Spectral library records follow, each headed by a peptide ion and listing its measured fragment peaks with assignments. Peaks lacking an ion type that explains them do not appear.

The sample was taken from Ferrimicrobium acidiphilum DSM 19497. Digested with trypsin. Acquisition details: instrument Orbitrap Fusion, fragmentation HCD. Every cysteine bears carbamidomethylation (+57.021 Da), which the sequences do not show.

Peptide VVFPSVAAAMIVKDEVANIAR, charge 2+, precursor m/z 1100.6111
199.1440 95 b2
355.1992 92 internal-PSVA
772.4274 116 y7
786.4300 73 y15^2
842.4750 68 b9
887.4641 183 y8
928.0106 999 y18^2
1001.5438 506 y19^2
1002.0448 778 y19^2 M+1
1015.5559 238 y9
1114.6194 341 y10
1227.7009 243 y11
1358.7460 297 y12
1429.7917 329 y13
1500.8240 354 y14
1571.8623 434 y15
1572.8583 476 y15 M+1
1855.0104 264 y18
Confidence in the match: high, 99%

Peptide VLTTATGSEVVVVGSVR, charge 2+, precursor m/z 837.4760
185.1646 123 a2
213.1598 175 b2
397.2466 90 b4-H2O
418.2419 211 y4
468.2789 62 b5-H2O
486.2911 44 b5
517.3118 114 y5
616.3781 193 y6
671.8703 63 y14-H2O^2
715.4475 256 y7
814.5165 275 y8
943.5659 181 y9
1030.5924 207 y10
1087.6141 689 y11
1188.6620 999 y12
1259.6982 344 y13
1360.7473 195 y14
1461.7915 241 y15
Confidence in the match: high, 99%

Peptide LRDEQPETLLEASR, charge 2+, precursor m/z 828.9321
253.1660 356 b2-NH3
333.1874 347 y3
514.2641 585 b4
789.4453 243 y7
819.9216 579 parent-H2O^2
820.4247 648 parent-NH3^2
1015.5429 999 y9
1082.5553 264 b9
1143.6064 453 y10
1195.6143 294 b10
1272.6466 314 y11
1324.6608 427 b11
1325.6724 582 b11 M+1
1387.6621 421 y12
Confidence in the match: high, 99%

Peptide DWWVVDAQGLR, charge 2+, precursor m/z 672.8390
159.0915 384 immonium W
175.1189 35 y1
258.1602 110 internal-WV-CO
274.1189 278 a2
284.1031 91 b2-H2O
286.1552 66 internal-WV
302.1137 416 b2
345.2244 59 y3
373.1662 15 internal-WW
456.2562 13 y4-NH3
460.1982 21 a3
473.2835 48 y4
488.1935 292 b3
513.7692 14 y9-NH3^2
522.2886 13 y9^2
527.2949 10 y5-NH3
544.3210 286 y5
559.2633 11 a4
587.2613 66 b4
642.3244 15 y6-NH3
659.3475 431 y6
686.3299 11 b5
740.4026 11 y7-H2O
741.3901 16 y7-NH3
758.4153 999 y7
840.4604 17 y8-NH3
857.4838 838 y8
1026.5369 15 y9-NH3
1043.5614 539 y9
Confidence in the match: high, 99%

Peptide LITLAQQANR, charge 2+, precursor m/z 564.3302
175.1186 28 y1
187.1440 116 internal-IT-CO
197.1288 14 internal-IT-H2O
199.1804 436 a2
200.1035 10 internal-AQ
215.1389 84 internal-IT
227.1753 191 b2
286.1764 27 internal-TLA
289.1621 31 y2
310.2126 95 b3-H2O
328.2234 116 b3
344.1803 15 y6^2
360.1990 57 y3
399.2599 33 internal-ITLA
400.7244 15 y7^2
413.3103 13 a4
423.2971 40 b4-H2O
441.3103 10 b4
442.2388 13 y8-H2O^2
451.2473 36 y8^2
471.2323 16 y4-NH3
488.2577 96 y4
498.7838 28 y9-H2O^2
507.7859 10 y9^2
555.3257 48 parent-H2O^2
599.2901 38 y5-NH3
616.3165 233 y5
670.3264 32 y6-NH3
687.3531 587 y6
783.4116 17 y7-NH3
800.4368 268 y7
883.4745 17 y8-H2O
884.4589 45 y8-NH3
901.4837 999 y8
1014.5634 41 y9
Confidence in the match: high, 99%